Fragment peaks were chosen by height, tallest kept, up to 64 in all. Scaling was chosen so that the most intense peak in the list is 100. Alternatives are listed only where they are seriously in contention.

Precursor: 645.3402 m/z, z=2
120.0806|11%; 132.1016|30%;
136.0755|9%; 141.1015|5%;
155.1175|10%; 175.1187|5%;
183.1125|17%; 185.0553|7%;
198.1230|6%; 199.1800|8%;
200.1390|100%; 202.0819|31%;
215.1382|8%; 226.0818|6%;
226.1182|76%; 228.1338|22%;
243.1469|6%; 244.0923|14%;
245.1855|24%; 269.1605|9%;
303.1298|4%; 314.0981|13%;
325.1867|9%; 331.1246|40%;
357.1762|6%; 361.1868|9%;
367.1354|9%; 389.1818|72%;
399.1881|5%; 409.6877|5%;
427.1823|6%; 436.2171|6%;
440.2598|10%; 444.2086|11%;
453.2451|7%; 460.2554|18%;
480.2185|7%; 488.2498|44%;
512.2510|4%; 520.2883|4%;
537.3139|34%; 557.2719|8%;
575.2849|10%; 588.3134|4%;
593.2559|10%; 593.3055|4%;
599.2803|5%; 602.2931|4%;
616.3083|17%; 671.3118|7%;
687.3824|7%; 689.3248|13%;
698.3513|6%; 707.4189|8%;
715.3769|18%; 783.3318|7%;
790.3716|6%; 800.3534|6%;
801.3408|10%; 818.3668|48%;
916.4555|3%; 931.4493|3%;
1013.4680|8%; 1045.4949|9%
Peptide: NLPQYVSNELL - 99%
PTMs: none
Formula: C58H92N14O19
Error: -0.4 ppm
Matched intensity: 50%
Bonds covered: 8 of 10
Observed mass: 1288.666 Da
Stretches of unproven order: N1-L2, S7-N8
Marked peaks:
  132.1016 y1
  245.1855 y2
  228.1338 b2
  325.1867 b3
  453.2451 b4
  616.3083 b5
  715.3769 b6
  916.4555 b8
  1045.4949 b9
  436.2171 b4-NH3
  599.2803 b5-NH3
  698.3513 b6-NH3
  200.1390 a2
  588.3134 a5
  687.3824 a6
  331.1246 SNE internal
  357.1762 NEL internal
  389.1818 PQY internal
  444.2086 SNEL internal
  488.2498 PQYV internal
  575.2849 PQYVS internal
  689.3248 PQYVSN internal
  136.0755 immonium Y

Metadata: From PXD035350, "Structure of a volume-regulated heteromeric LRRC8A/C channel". Species in the dataset: Homo sapiens and Mus musculus. The enzyme used for digestion was trypsin. Mass spectrometer: Orbitrap Exploris 480.